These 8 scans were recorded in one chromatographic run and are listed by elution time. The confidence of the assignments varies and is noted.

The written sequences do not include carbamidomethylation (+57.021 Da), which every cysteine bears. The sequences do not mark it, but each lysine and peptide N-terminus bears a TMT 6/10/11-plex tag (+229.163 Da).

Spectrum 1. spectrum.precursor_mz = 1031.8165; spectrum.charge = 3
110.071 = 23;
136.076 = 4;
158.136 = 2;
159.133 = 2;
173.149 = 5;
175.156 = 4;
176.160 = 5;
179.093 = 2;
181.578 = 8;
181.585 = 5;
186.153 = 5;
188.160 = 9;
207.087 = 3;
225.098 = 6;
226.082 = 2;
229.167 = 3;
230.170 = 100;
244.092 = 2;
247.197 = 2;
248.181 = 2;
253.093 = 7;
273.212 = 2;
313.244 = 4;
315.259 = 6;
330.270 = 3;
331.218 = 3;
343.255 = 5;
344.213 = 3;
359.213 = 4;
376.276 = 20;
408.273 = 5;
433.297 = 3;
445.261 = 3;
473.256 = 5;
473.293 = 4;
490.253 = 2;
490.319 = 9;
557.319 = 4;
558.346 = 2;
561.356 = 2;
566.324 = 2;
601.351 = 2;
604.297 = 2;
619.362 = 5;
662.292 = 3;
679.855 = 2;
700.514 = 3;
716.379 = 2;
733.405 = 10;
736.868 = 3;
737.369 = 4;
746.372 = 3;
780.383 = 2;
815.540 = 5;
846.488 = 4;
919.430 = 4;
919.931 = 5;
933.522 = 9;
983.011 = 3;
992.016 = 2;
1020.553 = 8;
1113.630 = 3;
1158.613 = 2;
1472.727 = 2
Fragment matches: 230.170 whole tag, 110.071 H immonium, 376.276 y(1), 733.405 y(4), 490.319 y(2), 933.522 y(6), 1020.553 y(7), 315.259 a(1), 619.362 y(3), 815.540 b(3), 408.273 b(3)^2, 343.255 b(1), 919.931 b(12)-H3PO4^2 isotope, 136.076 Y immonium, 557.319 b(6)-H3PO4^2, 737.369 b(9)-H3PO4^2 isotope, 473.293 y(2)-NH3, 846.488 y(5), 919.430 b(12)-H3PO4^2, 1113.630 b(6)-H3PO4, 700.514 b(2), 736.868 b(9)-H3PO4^2, 780.383 b(10)-H3PO4^2, 716.379 y(4)-NH3, 1472.727 b(9)-H3PO4, 601.351 y(3)-H2O
Top candidate: IKDS(ph)NDEDDSYDHSSINENK as its M+1 isotope (almost certain, 98%)
Precursor neutral mass: 3092.428 Da (M+1 peak)

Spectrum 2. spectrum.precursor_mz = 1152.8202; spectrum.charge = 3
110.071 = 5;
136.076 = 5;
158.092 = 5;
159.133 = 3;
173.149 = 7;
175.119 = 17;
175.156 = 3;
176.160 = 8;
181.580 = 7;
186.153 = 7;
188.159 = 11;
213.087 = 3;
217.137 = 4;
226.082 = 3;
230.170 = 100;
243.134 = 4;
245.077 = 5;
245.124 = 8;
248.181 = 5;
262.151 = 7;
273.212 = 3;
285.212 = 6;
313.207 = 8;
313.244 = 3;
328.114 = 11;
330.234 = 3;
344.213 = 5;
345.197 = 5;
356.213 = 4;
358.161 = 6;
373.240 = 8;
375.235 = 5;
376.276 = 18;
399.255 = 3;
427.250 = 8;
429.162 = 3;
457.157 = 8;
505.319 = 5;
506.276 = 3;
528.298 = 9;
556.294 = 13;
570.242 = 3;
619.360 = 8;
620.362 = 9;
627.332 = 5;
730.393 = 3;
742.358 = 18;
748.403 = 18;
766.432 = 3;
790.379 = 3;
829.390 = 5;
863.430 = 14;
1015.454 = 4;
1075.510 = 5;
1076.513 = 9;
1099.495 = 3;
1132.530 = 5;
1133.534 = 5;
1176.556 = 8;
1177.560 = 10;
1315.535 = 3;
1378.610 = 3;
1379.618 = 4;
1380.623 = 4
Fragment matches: 230.170 whole tag, 742.358 b(5)-CH4SO, 748.403 y(6), 175.119 y(1), 863.430 y(7), 556.294 b(3)-CH4SO, 328.114 internal PDD, 1177.560 y(10) isotope, 620.362 y(5) isotope, 1076.513 y(9) isotope, 619.360 y(5), 1176.556 y(10), 427.250 b(2)-CH4SO, 457.157 internal PDDE, 245.124 y(2)-NH3, 262.151 y(2), 358.161 internal DEL, 1075.510 y(9), 158.092 y(1)-NH3, 627.332 b(4)-CH4SO, 375.235 y(3), 1380.623 y(12) 2nd isotope, 1379.618 y(12) isotope, 506.276 y(4), 730.393 y(6)-H2O, 429.162 internal DTPD, 1378.610 y(12), 570.242 internal PDDEL
Top candidate: M(ox)NEADS(ph)ADSDDEKDSDTPDDELMISR as its M+1 isotope (about even, 50%); else M(ox)NEADSADS(ph)DDEKDSDTPDDELMISR as its M+1 isotope (less likely, 35%)
Precursor neutral mass: 3455.439 Da (M+1 peak)

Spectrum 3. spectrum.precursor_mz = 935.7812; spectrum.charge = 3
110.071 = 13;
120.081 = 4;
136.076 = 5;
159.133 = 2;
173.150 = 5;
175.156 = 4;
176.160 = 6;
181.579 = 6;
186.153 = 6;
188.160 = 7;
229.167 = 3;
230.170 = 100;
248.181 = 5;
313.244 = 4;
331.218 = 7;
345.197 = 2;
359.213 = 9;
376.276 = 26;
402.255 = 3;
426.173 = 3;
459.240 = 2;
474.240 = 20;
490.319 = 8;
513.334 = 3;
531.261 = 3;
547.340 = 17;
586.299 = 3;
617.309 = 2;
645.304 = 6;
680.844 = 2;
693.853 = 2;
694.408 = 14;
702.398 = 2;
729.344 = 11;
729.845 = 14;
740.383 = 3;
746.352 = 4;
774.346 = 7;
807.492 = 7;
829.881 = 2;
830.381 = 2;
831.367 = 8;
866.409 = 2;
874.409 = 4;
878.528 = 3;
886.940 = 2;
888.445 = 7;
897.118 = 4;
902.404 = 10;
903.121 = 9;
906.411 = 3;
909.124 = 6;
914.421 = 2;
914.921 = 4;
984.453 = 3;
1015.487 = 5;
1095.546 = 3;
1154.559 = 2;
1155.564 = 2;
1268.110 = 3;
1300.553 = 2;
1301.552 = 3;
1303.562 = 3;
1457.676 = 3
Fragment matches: 230.170 whole tag, 376.276 y(1), 474.240 b(2), 547.340 y(3), 729.845 b(13)^2 isotope, 694.408 y(4), 729.344 b(13)^2, 902.404 b(7), 359.213 b(1), 831.367 b(6), 490.319 y(2), 331.218 a(1), 774.346 b(5), 807.492 y(5), 645.304 b(4), 1015.487 b(8), 120.081 F immonium, 914.921 b(17)-H3PO4^2, 746.352 a(5), 874.409 a(7), 878.528 y(6), 586.299 b(9)^2, 531.261 b(3), 1457.676 b(13), 830.381 b(15)^2 isotope, 617.309 a(4), 1155.564 b(9)-NH3 isotope, 1154.559 b(9)-NH3, 829.881 b(15)^2
Top candidate: EDGNEGALRGGGDSNTS(ph)ALFGNK as its M+1 isotope (more likely than not, 65%); else EDGNEGALRGGGDSNT(ph)SALFGNK as its M+1 isotope (less likely, 30%); else EDGNEGALRGGGDS(ph)NTSALFGNK as its M+1 isotope (less likely, 5%)
Precursor neutral mass: 2804.322 Da (M+1 peak)

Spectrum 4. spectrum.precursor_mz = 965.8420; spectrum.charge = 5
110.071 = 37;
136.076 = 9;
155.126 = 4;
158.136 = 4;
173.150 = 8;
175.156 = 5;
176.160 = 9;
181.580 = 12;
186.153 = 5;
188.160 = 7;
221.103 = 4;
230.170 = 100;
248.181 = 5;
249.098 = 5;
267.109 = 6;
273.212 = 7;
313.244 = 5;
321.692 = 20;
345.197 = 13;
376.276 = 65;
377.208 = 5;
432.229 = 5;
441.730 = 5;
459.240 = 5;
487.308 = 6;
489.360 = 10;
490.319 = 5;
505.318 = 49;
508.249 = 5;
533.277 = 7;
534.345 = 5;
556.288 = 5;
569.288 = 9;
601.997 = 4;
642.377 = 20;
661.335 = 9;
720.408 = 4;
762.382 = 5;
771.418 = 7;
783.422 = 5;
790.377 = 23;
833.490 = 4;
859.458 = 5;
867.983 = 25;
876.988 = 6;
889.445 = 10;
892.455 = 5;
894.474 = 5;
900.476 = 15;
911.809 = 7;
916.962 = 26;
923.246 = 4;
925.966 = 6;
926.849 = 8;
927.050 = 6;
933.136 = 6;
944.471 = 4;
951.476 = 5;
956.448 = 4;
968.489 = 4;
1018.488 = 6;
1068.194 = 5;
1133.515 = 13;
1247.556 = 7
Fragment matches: 230.170 whole tag, 376.276 y(1), 505.318 y(2), 110.071 H immonium, 916.962 b(12)^2, 790.377 b(5), 642.377 y(3), 321.692 y(3)^2, 1133.515 b(8), 345.197 b(1), 889.445 b(6), 661.335 b(4), 771.418 y(4), 533.277 b(3), 1247.556 b(9), 267.109 internal EH, 1018.488 b(7), 487.308 y(2)-H2O, 377.208 y(4)-H2O^2, 508.249 y(6)^2, 441.730 y(5)-H2O^2, 249.098 internal EH-H2O, 859.458 b(11)^2, 762.382 a(5), 951.476 b(13)-H3PO4^2, 432.229 b(2)
Top candidate: DSTQEVEDNIKDS(ph)IEGNKDDNANIS(ph)NDDEEHEK as its M+2 isotope (about even, 40%); else DSTQEVEDNIKDS(ph)IEGN(deam)KDDNANIS(ph)NDDEEHEK as its M+1 isotope (less likely, 15%); else DSTQEVEDNIKDS(ph)IEGNKDDN(deam)ANIS(ph)NDDEEHEK as its M+1 isotope (less likely, 15%); else DSTQEVEDNIKDS(ph)IEGNKDDNAN(deam)IS(ph)NDDEEHEK as its M+1 isotope (less likely, 15%)
Precursor neutral mass: 4824.174 Da (M+2 peak)

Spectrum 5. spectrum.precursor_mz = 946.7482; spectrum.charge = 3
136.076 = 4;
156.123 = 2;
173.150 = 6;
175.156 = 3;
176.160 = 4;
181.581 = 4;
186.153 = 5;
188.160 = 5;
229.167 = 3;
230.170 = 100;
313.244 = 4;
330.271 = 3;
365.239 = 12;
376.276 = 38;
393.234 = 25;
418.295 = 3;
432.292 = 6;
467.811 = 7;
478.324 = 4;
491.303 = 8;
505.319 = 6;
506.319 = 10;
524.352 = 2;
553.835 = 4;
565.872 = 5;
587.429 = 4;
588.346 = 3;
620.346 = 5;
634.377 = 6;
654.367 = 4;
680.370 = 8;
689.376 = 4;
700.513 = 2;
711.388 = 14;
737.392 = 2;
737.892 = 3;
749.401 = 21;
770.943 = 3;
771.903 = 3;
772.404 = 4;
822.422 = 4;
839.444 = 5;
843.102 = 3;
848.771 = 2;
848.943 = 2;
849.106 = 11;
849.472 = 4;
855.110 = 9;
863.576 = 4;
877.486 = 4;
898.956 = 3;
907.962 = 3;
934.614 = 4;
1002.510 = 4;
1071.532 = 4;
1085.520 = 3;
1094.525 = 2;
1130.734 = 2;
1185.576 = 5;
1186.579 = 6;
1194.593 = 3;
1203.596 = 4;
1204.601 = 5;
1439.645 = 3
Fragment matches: 230.170 whole tag, 376.276 y(1), 393.234 b(1), 749.401 b(4), 711.388 y(4), 365.239 a(1), 506.319 b(2), 491.303 y(2), 634.377 b(3), 1186.579 y(8)-H3PO4 isotope, 1185.576 y(8)-H3PO4, 839.444 y(5), 654.367 y(3), 1002.510 y(6), 822.422 y(5)-NH3, 553.835 b(5)^2, 136.076 Y immonium, 478.324 a(2), 1071.532 y(7)-H3PO4, 588.346 b(6)-H3PO4^2
Top candidate: YIQDKS(ph)S(ph)DNS(ph)YQGYDK (almost certain, 98%)
Precursor neutral mass: 2837.223 Da

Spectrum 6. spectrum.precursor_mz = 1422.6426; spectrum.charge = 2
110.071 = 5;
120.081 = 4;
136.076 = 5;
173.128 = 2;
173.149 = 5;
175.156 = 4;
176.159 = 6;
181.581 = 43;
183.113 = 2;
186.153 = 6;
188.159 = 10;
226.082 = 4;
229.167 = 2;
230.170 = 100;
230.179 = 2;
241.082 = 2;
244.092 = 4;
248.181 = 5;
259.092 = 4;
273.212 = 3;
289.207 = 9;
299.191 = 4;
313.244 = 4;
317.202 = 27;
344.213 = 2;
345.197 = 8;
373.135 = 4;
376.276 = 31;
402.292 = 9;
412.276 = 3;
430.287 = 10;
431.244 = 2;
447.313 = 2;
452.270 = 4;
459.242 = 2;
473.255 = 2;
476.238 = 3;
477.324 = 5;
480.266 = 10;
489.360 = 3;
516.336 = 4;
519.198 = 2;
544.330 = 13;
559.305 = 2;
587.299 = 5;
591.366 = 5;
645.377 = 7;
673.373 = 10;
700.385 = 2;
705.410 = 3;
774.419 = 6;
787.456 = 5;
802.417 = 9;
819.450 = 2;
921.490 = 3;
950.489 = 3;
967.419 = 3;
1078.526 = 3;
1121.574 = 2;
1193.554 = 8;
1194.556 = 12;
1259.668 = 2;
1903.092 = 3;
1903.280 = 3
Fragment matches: 230.170 whole tag, 376.276 y(1), 317.202 b(1), 544.330 b(3), 1194.556 b(8) isotope, 430.287 b(2), 673.373 b(4), 289.207 a(1), 802.417 b(5), 402.292 a(2), 1193.554 b(8), 645.377 a(4), 774.419 a(5), 477.324 y(2), 591.366 y(3), 136.076 Y immonium, 120.081 F immonium, 516.336 a(3), 373.135 internal NEE, 705.410 y(4), 412.276 b(2)-H2O, 1078.526 b(7), 819.450 y(5)
Top candidate: SINEEFEDMYGEAS(ph)LNNNTK as its M+1 isotope (about even, 60%); else SINEEFEDMY(ph)GEASLNNNTK as its M+1 isotope (about even, 40%)
Precursor neutral mass: 2843.271 Da (M+1 peak)

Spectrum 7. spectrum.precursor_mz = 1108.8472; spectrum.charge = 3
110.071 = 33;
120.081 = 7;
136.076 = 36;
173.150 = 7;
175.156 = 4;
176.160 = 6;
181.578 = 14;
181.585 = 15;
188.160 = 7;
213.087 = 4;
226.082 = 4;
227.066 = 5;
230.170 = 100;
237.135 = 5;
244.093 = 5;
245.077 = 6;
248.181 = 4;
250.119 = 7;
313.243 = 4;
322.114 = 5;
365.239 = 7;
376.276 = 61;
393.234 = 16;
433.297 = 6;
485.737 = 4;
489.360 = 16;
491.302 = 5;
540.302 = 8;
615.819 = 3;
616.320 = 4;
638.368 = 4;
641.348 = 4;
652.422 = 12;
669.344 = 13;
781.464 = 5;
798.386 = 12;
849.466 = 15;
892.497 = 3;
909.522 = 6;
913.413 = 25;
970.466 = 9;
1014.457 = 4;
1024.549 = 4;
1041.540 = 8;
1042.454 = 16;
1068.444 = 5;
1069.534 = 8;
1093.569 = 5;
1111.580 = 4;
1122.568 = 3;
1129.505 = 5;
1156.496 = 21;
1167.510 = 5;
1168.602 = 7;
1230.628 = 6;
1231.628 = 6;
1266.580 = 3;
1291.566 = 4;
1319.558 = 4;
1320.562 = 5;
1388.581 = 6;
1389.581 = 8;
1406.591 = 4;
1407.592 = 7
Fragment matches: 230.170 whole tag, 376.276 y(1), 136.076 Y immonium, 110.071 H immonium, 913.413 b(5), 1156.496 b(7), 489.360 y(2), 393.234 b(1), 1042.454 b(6), 669.344 b(3), 798.386 b(4), 652.422 y(3), 540.302 b(2), 1389.581 b(9)-H2O isotope, 120.081 F immonium, 1407.592 b(9) isotope, 365.239 a(1), 245.077 internal ED, 1231.628 y(8)-H3PO4 isotope, 1388.581 b(9)-H2O, 909.522 y(5), 1230.628 y(8)-H3PO4, 781.464 y(4), 1093.569 y(7)-H3PO4, 227.066 internal ED-H2O, 237.135 internal VH, 244.093 internal EN, 1320.562 b(8) isotope, 641.348 a(3), 1319.558 b(8), 616.320 y(8)-H3PO4^2 isotope, 1024.549 y(6), 226.082 internal EN-H2O, 1406.591 b(9), 1291.566 a(8), 1014.457 a(6), 892.497 y(5)-NH3, 615.819 y(8)-H3PO4^2
Top candidate: YFEEDENYSLVNYVHS(ph)DQEYIK as its M+2 isotope (highly likely, 85%); else YFEEDENYSLVNY(ph)VHSDQEYIK as its M+2 isotope (less likely, 10%)
Precursor neutral mass: 3323.520 Da (M+2 peak)

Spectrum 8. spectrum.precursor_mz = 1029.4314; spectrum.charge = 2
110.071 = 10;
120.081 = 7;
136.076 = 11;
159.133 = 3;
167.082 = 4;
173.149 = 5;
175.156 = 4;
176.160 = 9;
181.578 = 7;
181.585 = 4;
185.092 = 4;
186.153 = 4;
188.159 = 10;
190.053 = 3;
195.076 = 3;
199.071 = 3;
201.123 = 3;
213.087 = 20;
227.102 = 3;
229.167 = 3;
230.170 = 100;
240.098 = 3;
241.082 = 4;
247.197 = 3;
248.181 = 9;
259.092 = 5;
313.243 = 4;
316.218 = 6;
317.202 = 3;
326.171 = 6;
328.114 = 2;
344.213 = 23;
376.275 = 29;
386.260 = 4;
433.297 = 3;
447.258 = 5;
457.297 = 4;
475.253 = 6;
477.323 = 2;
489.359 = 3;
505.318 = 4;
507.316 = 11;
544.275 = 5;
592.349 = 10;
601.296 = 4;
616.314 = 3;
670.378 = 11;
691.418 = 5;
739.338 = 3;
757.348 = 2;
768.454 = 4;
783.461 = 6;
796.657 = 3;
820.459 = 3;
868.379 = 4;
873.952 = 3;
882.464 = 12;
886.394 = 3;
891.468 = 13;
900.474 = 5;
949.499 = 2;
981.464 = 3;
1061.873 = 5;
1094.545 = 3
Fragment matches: 230.170 whole tag, 376.275 y(1), 344.213 b(1), 507.316 y(2), 670.378 y(3), 136.076 Y immonium, 475.253 b(2), 783.461 y(4), 316.218 a(1), 447.258 a(2), 544.275 b(3)-H3PO4, 601.296 b(4)-H3PO4
Top candidate: NMS(ph)GS(ph)S(ph)ELLYMK (almost certain, 98%)
Precursor neutral mass: 2056.848 Da

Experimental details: The biological source of the sample is Plasmodium falciparum 3D7. Experimental condition: strain: 3D7 DiCre PP7-HA:loxP; material: schizonts (saponin-lysed parasite pellet); medium: RPMI 1640 with Albumax II in human erythrocytes; extract: SMOAC phosphopeptide enrichment, basic reversed-phase fractionation; tmt channels: vehicle (DMSO) vs rapamycin-induced PP7 disruption, 5 each; fraction: fraction 4. The protein sample was treated with trypsin for digestion. Peptides were fragmented with HCD and the spectra were recorded on Orbitrap Eclipse.